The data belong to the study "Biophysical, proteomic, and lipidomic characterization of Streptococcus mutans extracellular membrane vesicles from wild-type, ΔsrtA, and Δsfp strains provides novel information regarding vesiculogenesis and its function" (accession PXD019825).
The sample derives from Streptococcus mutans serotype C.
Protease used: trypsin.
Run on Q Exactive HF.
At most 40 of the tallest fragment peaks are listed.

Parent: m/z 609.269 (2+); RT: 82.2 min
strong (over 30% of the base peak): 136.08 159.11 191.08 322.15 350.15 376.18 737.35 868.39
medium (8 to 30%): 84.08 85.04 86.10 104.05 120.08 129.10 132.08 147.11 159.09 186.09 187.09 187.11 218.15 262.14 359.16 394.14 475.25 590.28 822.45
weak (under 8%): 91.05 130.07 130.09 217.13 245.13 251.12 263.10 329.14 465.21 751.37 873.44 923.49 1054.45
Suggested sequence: YWMFDVNDK 99%
Modifications: none
Formula: C57H76N12O16S
Cleavages seen: 7 of 8
Measured neutral mass: 1216.523 Da
What each peak is: y1+ +K at 147.11 | y2+ +D at 262.14 | y3+ +N at 376.18 | y4+ +V at 475.25 | y5+ +D at 590.28 | y6+ +F at 737.35 | y7+ +M at 868.39 | b2+ +YW at 350.15 | y1-H2O+ at 129.10 | y1-NH3+ at 130.09 | y3-NH3+ at 359.16 | a2+ at 322.15 | internal FD at 263.10 | internal DVN at 329.14 | internal MFD at 394.14 | K-NH3 immonium at 84.08 | M immonium at 104.05 | F immonium at 120.08 | Y immonium at 136.08 | W immonium at 159.09